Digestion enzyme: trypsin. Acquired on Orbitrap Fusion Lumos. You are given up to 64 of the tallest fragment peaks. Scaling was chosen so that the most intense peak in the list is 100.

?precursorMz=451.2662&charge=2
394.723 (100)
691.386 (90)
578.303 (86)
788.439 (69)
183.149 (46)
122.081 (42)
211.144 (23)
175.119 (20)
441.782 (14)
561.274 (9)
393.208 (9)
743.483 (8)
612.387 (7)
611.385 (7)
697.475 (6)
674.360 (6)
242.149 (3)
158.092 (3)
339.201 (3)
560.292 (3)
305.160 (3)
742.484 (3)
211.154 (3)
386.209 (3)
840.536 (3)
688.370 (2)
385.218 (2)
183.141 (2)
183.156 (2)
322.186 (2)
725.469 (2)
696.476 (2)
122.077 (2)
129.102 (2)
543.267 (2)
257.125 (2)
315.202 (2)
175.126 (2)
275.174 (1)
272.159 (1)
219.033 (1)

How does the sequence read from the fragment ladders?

A neutral mass of 900.518 Da follows from the precursor at m/z 451.2662 with charge 2+.

y series from the C-terminal end, starting value H2O + H+ (19.018):
y1 175.119: +156.101 = R
y2 322.186: +147.067 = F
y4 578.303: +256.117 = possibly Q + Q
y5 691.386: +113.083 = L/I
y6 788.439: +97.053 = P
The whole peptide (MH+) lies 113.09 above the last y ion, matching L/I

These steps get as far as LPL<gap 256.117>FR, leaving the gaps open. Each L may be isoleucine.

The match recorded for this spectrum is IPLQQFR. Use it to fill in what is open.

- QQ: calculated 256.117, observed 256.117
Peptide mass: 900.518 Da (calculated).

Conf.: firm
Peak assignments: 158.09 [y1-NH3] | 175.12 [y1] | 183.15 [a2] | 211.14 [b2] | 242.15 [int. LQ] | 257.13 [int. QQ] | 305.16 [y2-NH3] | 322.19 [y2] | 339.20 [int. PLQ] | 386.21 [y6-NH3++] | 394.72 [y6++] | 560.29 [y4-H2O] | 561.27 [y4-NH3] | 578.30 [y4] | 674.36 [y5-NH3] | 691.39 [y5] | 788.44 [y6]